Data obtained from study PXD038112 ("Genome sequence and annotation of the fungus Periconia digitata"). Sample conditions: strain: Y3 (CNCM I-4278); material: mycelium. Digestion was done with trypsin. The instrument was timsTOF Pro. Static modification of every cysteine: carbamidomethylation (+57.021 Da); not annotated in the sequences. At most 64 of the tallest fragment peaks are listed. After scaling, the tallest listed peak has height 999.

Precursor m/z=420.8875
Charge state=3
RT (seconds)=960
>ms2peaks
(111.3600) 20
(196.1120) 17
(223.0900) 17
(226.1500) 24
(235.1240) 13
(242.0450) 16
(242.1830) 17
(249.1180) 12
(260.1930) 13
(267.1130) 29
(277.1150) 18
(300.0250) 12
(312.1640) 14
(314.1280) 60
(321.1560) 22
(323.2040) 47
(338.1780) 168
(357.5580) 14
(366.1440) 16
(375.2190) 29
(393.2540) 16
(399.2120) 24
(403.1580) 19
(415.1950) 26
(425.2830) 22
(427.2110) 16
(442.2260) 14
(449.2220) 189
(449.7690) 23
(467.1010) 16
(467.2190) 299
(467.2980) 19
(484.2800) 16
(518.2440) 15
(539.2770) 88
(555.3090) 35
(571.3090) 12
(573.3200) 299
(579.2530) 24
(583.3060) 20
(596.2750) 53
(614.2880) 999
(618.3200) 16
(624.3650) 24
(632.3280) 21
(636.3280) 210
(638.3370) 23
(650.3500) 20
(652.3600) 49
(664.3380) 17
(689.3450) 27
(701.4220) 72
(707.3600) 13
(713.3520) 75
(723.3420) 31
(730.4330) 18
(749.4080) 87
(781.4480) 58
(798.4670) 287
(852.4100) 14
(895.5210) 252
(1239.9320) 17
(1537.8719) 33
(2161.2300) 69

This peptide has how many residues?
It has 11 residues.

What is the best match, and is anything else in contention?
* MYAPPKPTDIK | high, 99%

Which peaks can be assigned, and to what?
y2-H2O+ (242.1830), y2+ (260.1930), a2+ (267.1130), int PPK (323.2040), b3+ (366.1440), y3+ (375.2190), int KPTD (442.2260), int PKPTD (539.2770), y5-H2O+ (555.3090), y5+ (573.3200), int PPKPTD (636.3280), int PKPTDI (652.3600), y6+ (701.4220), y7-NH3+ (781.4480), y7+ (798.4670), y8+ (895.5210)

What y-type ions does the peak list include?
y2, y3, y5, y6, y7 and y8.

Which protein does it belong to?
Flavodoxin-like domain-containing protein (PDIGIT_LOCUS4620, A0A9W4U8N4), residues 78 to 88.

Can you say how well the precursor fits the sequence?
theoretical_mz=420.8934; error=-14.0 ppm.

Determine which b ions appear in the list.
b3.